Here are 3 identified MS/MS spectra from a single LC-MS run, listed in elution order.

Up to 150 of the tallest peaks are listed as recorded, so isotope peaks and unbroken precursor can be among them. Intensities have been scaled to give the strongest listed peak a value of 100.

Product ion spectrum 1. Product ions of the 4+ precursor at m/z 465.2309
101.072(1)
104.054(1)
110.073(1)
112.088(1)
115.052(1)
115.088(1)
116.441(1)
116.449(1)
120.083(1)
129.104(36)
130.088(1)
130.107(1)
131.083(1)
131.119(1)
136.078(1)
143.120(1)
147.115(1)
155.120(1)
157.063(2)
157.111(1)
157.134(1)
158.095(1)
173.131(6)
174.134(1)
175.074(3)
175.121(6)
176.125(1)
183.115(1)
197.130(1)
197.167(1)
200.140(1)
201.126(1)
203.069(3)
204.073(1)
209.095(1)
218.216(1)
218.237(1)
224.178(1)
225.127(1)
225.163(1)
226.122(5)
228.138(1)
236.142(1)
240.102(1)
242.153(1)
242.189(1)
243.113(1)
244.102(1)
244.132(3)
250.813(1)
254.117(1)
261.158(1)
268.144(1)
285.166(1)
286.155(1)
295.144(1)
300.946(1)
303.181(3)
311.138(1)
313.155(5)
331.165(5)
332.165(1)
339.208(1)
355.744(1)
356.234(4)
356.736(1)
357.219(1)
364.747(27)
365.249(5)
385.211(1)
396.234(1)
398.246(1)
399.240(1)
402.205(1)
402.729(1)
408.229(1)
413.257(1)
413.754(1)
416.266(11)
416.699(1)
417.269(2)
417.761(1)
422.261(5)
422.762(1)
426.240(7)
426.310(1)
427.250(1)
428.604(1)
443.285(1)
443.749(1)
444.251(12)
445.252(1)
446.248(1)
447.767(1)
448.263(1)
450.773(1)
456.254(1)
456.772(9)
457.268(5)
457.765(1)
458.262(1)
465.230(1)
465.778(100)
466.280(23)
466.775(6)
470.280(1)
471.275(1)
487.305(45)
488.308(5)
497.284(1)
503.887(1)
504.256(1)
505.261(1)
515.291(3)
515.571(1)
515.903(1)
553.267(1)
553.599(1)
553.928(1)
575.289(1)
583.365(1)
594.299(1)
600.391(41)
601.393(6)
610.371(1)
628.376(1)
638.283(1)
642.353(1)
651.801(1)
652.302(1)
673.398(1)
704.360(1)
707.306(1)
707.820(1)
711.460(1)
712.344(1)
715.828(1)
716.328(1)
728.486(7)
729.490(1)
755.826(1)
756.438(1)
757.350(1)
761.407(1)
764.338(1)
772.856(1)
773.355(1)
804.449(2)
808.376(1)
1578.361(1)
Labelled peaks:
  147.115 y1
  261.158 y2
  131.083 y2(2+)
  575.289 y5
  712.344 y6
  651.801 y11(2+)
  715.828 y12(2+)
  772.856 y13(2+)
  515.571 y13(3+)
  553.267 y14(3+)
  201.126 b2
  129.104 y1-18
  130.088 y1-17
  244.132 y2-17
  764.338 y13-17(2+)
  183.115 b2-18
  173.131 a2
  465.230 precursor(4+)
  101.072 imm Q
  104.054 imm M
  110.073 imm H
  130.107 y1-18 isotope
  174.134 a2 isotope
  515.903 y13(3+) isotope
  553.599 y14(3+) isotope
  652.302 y11(2+) isotope
  773.355 y13(2+) isotope
Call: SLINQDDKTMHENANK (90%)

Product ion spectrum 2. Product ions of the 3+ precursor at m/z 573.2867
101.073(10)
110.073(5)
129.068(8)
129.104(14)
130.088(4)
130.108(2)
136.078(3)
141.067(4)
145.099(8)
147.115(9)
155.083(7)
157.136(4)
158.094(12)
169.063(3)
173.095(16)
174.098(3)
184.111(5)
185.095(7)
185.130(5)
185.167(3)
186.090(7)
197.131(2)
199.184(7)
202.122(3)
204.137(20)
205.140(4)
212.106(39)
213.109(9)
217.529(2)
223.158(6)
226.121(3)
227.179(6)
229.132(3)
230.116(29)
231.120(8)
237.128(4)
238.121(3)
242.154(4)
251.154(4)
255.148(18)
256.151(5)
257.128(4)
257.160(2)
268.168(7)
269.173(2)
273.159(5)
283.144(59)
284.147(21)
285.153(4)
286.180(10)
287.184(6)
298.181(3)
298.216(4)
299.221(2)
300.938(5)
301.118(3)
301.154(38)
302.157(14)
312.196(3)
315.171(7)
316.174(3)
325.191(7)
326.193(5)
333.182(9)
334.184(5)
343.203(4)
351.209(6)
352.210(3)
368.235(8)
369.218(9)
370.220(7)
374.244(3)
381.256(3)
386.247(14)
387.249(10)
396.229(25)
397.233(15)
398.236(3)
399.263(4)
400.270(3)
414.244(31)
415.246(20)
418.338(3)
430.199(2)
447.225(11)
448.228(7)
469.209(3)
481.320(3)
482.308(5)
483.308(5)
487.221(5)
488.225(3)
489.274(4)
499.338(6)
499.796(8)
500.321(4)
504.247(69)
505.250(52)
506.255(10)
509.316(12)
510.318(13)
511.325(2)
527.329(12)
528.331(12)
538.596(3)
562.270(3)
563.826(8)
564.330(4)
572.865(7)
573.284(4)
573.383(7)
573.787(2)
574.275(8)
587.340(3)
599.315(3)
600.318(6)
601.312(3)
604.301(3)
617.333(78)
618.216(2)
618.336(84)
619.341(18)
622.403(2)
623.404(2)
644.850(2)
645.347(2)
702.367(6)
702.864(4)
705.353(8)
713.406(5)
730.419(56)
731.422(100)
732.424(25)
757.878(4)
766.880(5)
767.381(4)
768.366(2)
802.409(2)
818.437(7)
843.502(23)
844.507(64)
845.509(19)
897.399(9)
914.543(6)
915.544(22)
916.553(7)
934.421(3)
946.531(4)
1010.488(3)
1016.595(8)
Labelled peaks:
  147.115 y1
  374.244 y3
  489.274 y4
  604.301 y5
  705.353 y6
  818.437 y7
  946.531 y8
  587.340 y10(2+)
  644.850 y11(2+)
  702.367 y12(2+)
  766.880 y13(2+)
  802.409 y14(2+)
  186.090 b2
  129.104 y1-18
  130.088 y1-17
  757.878 y13-18(2+)
  169.063 b2-17
  158.094 a2
  573.284 precursor(3+)
  101.073 imm Q
  130.108 y1-18 isotope
  645.347 y11(2+) isotope
  702.864 y12(2+) isotope
  767.381 y13(2+) isotope
Call: NAEDDVQKLTDDNIK (90%)

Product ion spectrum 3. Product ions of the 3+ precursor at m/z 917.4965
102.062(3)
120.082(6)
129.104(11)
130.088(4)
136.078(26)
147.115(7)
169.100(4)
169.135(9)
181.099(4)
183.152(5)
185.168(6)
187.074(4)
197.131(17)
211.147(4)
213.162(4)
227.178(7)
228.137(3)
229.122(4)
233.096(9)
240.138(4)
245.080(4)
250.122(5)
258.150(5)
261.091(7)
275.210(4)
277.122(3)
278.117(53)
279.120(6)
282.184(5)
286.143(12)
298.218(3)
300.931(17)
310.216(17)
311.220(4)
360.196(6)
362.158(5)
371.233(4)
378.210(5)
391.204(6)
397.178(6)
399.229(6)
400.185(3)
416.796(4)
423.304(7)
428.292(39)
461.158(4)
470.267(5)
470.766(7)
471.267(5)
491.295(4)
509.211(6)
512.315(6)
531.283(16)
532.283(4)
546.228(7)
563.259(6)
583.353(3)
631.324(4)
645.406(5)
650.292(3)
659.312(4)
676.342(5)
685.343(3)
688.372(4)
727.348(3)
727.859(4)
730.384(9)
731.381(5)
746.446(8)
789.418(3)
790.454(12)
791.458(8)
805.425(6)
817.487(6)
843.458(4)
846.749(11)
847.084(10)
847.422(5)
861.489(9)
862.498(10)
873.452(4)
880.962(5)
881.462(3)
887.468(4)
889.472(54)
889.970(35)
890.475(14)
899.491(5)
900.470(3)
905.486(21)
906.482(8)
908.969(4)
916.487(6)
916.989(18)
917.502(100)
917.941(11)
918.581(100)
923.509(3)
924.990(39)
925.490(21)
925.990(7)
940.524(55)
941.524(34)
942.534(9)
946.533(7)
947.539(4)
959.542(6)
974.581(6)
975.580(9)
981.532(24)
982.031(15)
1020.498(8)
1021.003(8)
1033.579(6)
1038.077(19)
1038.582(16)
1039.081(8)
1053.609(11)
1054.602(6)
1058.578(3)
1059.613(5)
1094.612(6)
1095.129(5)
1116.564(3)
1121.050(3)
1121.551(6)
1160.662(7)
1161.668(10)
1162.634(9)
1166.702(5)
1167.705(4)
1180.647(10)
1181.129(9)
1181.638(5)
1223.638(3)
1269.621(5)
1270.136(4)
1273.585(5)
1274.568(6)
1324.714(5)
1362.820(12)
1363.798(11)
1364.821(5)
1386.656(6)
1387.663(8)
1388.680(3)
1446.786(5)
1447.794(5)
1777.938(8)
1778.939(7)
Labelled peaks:
  147.115 y1
  905.486 y8
  1033.579 y9
  1162.634 y10
  1446.786 y13
  805.425 y14(2+)
  1777.938 y16
  889.472 y16(2+)
  924.990 y17(2+)
  981.532 y18(2+)
  1038.077 y19(2+)
  1094.612 y20(2+)
  1180.647 y22(2+)
  278.117 b2
  391.204 b3
  563.259 b5
  676.342 b6
  789.418 b7
  923.509 b17(2+)
  129.104 y1-18
  130.088 y1-17
  258.150 y2-18
  887.468 y8-18
  880.962 y16-17(2+)
  261.091 b2-17
  546.228 b5-17
  659.312 b6-17
  250.122 a2
  917.502 precursor(3+)
  240.138 APA internal
  282.184 LAP internal
  286.143 IGD internal
  298.218 LLA internal
  371.233 LEK internal
  399.229 IGDI internal
  400.185 NIGD internal
  120.082 imm F
  136.078 imm Y
  279.120 b2 isotope
  881.462 y16-17(2+) isotope
  889.970 y16(2+) isotope
  890.475 y16(2+) 2nd isotope
  906.482 y8 isotope
  925.490 y17(2+) isotope
  925.990 y17(2+) 2nd isotope
  982.031 y18(2+) isotope
  1038.582 y19(2+) isotope
  1039.081 y19(2+) 2nd isotope
  1447.794 y13 isotope
  1778.939 y16 isotope
Call: YNIGDILLAPAYGNLEKPFTGQVEK (99%)

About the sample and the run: Sample conditions: material: bacterial cells; medium: meat simulation medium; time: exponential growth phase. The digesting enzyme was trypsin. MS instrument: Q Exactive HF-X | fragmentation: HCD.